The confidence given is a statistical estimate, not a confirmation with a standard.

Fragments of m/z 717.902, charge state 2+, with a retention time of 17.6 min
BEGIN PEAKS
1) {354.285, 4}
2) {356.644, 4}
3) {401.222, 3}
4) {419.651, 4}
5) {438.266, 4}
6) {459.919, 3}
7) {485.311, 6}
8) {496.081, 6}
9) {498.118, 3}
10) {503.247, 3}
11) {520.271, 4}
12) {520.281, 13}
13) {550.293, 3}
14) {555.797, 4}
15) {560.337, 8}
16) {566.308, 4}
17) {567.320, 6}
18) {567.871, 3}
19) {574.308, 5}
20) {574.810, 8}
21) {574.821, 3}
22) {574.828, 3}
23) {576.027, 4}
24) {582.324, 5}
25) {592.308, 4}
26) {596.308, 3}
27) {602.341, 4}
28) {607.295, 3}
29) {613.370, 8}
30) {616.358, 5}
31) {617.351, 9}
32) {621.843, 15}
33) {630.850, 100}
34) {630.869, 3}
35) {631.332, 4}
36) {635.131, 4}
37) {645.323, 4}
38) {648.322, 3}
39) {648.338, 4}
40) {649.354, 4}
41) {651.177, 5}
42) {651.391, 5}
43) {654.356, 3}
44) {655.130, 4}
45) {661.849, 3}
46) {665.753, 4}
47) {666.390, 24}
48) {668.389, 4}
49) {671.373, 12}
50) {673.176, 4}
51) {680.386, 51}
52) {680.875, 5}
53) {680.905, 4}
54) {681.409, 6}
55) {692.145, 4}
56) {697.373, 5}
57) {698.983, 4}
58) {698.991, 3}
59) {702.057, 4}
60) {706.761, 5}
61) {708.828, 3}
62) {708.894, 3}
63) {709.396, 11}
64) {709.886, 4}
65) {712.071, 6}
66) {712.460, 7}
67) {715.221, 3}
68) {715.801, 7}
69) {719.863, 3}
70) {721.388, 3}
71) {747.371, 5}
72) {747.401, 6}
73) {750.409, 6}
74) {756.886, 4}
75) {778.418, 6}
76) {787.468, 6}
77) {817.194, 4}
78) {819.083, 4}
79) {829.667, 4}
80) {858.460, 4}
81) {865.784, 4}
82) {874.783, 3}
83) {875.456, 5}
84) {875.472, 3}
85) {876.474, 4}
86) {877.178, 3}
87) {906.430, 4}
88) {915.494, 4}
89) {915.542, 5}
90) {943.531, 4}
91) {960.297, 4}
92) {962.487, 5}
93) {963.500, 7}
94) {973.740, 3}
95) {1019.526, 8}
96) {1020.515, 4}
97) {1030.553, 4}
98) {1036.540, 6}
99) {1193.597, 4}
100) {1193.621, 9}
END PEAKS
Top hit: KIYDQVQSGKLVG
Conf.: 0.99
Mods: none | Share of listed intensity explained: 42% | Bonds covered: 11 of 12 | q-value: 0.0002
Fragment matches:
503.247	b4-NH3
520.281	b4
560.337	y6
574.308	b10²⁺
621.843	b11-H2O²⁺
630.850	b11²⁺
648.338	b5
671.373	y7-NH3
680.386	b12²⁺
708.894	precursor-H2O²⁺
709.396	precursor-NH3²⁺
747.401	b6
787.468	y8
875.456	b7
915.542	y9
962.487	b8
1019.526	b9
1030.553	y10
1193.621	y11

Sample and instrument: In terms of species, the sample is from Mus musculus. Sample details: material: liver; extract: endogenous peptide extract. No enzymatic digestion preceded the measurement of these peptides. The mass spectrometer used for acquisition was timsTOF HT.